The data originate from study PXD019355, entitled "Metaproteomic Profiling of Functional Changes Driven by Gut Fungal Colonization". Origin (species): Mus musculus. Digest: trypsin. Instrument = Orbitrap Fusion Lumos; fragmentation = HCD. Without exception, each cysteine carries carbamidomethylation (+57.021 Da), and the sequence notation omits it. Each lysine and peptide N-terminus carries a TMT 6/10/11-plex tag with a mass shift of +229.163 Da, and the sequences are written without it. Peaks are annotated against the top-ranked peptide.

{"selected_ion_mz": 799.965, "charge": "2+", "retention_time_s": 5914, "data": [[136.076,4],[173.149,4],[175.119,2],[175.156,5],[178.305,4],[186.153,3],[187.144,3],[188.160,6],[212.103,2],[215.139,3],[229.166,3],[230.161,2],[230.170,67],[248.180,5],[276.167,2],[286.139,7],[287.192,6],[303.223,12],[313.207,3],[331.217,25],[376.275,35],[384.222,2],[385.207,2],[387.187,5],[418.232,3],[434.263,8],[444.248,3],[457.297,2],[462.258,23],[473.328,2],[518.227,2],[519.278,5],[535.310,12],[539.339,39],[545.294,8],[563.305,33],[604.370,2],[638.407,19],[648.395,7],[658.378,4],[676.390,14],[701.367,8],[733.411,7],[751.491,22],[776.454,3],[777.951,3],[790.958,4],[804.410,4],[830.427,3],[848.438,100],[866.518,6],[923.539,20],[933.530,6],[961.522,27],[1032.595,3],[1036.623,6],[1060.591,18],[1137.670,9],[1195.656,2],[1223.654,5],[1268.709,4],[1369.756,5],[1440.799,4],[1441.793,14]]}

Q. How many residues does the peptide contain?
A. The peptide is 10 residues long.

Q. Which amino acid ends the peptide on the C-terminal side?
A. The residue is lysine (K).

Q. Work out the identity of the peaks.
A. 848.438: b6, 230.170: tag ion, 539.339: y2, 376.275: y1, 563.305: b3, 961.522: b7, 331.217: b1, 462.258: b2, 751.491: y4, 923.539: y6, 638.407: y3, 1060.591: b8, 676.390: b4, 303.223: a1, 535.310: a3, 1137.670: y8, 545.294: b3-H2O, 434.263: a2, 648.395: a4, 733.411: b5, 286.139: int LGD, 933.530: a7, 866.518: y5, 1036.623: y7, 1223.654: b9, 387.187: int TLGD, 658.378: b4-H2O, 1268.709: y9, 136.076: imm(Y), 790.958: prec-H2O 2+, 1032.595: a8, 187.144: int TL-CO, 215.139: int TL, 830.427: b6-H2O, 444.248: b2-H2O, 385.207: int GDIV, 1195.656: a9

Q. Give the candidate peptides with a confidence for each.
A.
1) TMTLGDIVYK (99%)